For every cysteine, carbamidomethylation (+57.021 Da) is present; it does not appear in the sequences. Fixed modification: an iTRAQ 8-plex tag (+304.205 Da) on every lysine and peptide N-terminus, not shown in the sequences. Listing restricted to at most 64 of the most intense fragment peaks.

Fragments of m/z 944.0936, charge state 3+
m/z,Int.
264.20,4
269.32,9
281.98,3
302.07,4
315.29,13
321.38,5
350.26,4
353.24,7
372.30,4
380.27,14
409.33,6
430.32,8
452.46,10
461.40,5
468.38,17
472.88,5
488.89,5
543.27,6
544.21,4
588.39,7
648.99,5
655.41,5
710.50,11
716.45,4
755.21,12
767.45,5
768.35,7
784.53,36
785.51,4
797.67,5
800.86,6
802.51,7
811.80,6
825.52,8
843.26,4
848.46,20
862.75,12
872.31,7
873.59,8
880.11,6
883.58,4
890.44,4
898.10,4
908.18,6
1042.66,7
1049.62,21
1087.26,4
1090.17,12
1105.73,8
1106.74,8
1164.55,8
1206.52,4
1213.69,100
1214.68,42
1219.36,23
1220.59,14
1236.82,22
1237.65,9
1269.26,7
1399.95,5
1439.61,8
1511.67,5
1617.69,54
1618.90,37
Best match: QTAQDPCNPDSVPGCDPGAAEPSR - fairly high, 90%
Chemical formula: C107[13C]7H180N35[15N]O44S2
Error: -0.4 ppm
Cleavages seen: 7 of 23
Protein: tRNA (cytosine(34)-C(5))-methyltransferase (Nsun2, D4A3S8)
Residues: 759-782
Measured neutral mass: 2829.259 Da
Explained peaks: 784.53 is y8, 1213.69 is y12, 1049.62 is y20^2, 848.46 is b5, 1105.73 is b7, 1219.36 is b8, 1617.69 is b12, 1236.82 is b21^2, 767.45 is y8-NH3, 588.39 is b3-NH3, 785.51 is y8 13C, 1214.68 is y12 13C

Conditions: Species: Rattus rattus. Recorded for this sample: material: INS-1E insulinoma cells; strain: INS-1E. The peptides come from proteins digested with trypsin. Precursors were fragmented using CID; instrument: LTQ Orbitrap Velos. Fragment tolerance: 0.5 m/z.